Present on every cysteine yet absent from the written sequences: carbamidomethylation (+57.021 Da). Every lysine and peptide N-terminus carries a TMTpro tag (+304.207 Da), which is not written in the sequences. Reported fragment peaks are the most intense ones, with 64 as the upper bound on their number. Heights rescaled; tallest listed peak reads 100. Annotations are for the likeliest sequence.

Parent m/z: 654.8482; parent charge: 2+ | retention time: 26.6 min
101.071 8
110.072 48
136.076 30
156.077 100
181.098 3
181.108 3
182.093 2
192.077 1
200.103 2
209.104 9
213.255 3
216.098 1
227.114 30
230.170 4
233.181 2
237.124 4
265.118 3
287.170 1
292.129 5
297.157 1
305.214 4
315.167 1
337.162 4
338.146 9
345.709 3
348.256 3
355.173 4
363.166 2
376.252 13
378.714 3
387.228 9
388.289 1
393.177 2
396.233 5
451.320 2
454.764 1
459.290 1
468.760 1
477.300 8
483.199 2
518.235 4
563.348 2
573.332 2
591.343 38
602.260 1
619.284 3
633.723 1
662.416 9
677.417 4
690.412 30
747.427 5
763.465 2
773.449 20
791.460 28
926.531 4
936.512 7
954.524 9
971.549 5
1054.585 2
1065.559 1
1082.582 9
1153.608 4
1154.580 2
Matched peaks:
101.071	immonium Q
110.072	immonium H
136.076	immonium Y
156.077	y1
200.103	internal-QA
209.104	y2-H2O
216.098	internal-TN
227.114	y2
237.124	internal-TY-CO
265.118	internal-TY
292.129	internal-YQ
297.157	internal-TNV-H2O
305.214	whole tag
315.167	internal-TNV
337.162	y3-H2O
338.146	y3-NH3
348.256	a1
355.173	y3
363.166	internal-YQA
376.252	b1
393.177	internal-TYQ
459.290	b2-H2O
477.300	b2
518.235	y4
563.348	a3
573.332	b3-H2O
591.343	b3
602.260	y5-NH3
619.284	y5
662.416	a4
690.412	b4
763.465	a5
773.449	b5-H2O
791.460	b5
926.531	a6
936.512	b6-H2O
954.524	b6
1054.585	a7
1065.559	b7-NH3
1082.582	b7
Putative peptide: ATNVTYQAH (prob. 0.99)
Monoisotopic mass: 1307.6795 Da
Error: +1.8 ppm
Cleavages seen: 8 of 8
Taxon: Homo sapiens
Cleavage: one end was not made by the enzyme
Order taken from the database: none

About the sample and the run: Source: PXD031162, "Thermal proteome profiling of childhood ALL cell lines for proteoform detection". The sample derives from Homo sapiens. The peptides result from digestion with trypsin. Tandem mass spectra were obtained on Q Exactive HF by means of HCD fragmentation.